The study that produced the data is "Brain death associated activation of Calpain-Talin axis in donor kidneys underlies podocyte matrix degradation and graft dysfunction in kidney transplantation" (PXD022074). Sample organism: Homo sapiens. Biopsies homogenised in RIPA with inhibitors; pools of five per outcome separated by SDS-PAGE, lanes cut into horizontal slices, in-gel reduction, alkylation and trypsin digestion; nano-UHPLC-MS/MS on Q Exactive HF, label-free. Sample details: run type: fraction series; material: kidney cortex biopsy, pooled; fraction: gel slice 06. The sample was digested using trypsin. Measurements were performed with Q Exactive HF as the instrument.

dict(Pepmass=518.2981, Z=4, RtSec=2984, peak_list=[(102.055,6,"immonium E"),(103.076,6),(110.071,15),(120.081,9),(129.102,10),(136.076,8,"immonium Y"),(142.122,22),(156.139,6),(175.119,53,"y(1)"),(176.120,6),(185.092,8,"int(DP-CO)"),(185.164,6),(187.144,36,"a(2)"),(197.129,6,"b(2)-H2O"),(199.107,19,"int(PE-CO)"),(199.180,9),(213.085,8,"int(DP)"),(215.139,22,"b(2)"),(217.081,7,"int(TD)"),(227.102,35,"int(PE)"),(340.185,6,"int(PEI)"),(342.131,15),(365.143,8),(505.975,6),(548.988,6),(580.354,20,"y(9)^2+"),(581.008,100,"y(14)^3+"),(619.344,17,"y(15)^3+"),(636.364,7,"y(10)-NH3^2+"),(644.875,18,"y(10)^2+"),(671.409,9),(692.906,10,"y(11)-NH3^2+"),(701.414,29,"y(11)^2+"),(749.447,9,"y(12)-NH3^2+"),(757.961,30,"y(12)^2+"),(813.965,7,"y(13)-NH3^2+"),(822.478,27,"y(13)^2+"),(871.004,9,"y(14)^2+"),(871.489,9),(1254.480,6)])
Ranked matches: {"ITDPEILESRYPVILRR": "99%"}
PTMs: none
Chemical formula: C93H156N26O27
Share of listed intensity explained: 77%
Cleavages seen: 8 of 16
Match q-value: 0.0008
Species: Homo sapiens